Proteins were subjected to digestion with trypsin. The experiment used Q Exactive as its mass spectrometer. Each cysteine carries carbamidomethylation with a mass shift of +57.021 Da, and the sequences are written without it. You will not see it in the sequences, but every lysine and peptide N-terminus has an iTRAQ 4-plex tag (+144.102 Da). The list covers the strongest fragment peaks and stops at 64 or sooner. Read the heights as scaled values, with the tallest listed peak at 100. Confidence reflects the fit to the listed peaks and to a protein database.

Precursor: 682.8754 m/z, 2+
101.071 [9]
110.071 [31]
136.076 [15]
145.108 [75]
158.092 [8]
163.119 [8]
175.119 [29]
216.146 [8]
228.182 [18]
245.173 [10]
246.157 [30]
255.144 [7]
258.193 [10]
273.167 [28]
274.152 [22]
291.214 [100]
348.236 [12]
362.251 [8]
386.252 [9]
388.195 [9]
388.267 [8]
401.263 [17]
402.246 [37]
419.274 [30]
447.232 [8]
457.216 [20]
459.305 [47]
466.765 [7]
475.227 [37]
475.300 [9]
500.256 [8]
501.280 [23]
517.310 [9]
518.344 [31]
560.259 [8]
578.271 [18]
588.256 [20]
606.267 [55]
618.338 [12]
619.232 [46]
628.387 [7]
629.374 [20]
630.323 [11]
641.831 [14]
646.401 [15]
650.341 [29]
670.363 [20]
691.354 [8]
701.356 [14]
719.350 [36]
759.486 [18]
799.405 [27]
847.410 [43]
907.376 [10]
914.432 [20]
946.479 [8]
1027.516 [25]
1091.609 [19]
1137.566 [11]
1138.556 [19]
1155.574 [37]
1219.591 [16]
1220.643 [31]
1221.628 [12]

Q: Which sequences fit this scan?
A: EGGSMIQVQK
Match confidence: firm

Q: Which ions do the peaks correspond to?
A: 291.214 y1 | 419.274 y2 | 518.344 y3 | 646.401 y4 | 759.486 y5 | 1091.609 y9 | 274.152 b1 | 388.195 b3 | 475.227 b4 | 606.267 b5 | 719.350 b6 | 847.410 b7 | 946.479 b8 | 401.263 y2-H2O | 402.246 y2-NH3 | 628.387 y4-H2O | 629.374 y4-NH3 | 457.216 b4-H2O | 588.256 b5-H2O | 246.157 a1 | 447.232 a4 | 578.271 a5 | 691.354 a6 | 101.071 immonium Q | 145.108 intact tag

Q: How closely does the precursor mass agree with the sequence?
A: Error in ppm: -0.8 (calculated m/z 682.8759).

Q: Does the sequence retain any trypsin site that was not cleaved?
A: Zero.